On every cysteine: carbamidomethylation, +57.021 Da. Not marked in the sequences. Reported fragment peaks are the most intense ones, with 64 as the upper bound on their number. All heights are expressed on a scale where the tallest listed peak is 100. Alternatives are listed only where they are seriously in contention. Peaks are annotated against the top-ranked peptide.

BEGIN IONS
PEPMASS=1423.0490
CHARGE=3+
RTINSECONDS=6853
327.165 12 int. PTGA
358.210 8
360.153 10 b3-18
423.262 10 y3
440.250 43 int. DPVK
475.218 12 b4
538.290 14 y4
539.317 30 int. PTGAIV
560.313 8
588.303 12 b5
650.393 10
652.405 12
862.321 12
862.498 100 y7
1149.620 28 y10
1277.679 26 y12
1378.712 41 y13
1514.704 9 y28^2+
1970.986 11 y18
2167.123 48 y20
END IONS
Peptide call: FTEPLPTGAIVISSNDDEDVPVYSTQITGATADPVKDYLK
Conf.: 90%
Competing matches: -
Mods: none
Elemental formula: C190H296N44O67
Mass error: +3.4 ppm
Explained intensity: 89%
Bond coverage: 11 of 39
Protein: RNA polymerase sigma factor (NMQ05_08380, A0ACD4BAZ8)
Location: 80-119

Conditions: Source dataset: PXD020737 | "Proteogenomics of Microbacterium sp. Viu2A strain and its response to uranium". The sample under study is from Microbacterium sp. Proteins were digested with trypsin. Instrument: Q Exactive HF.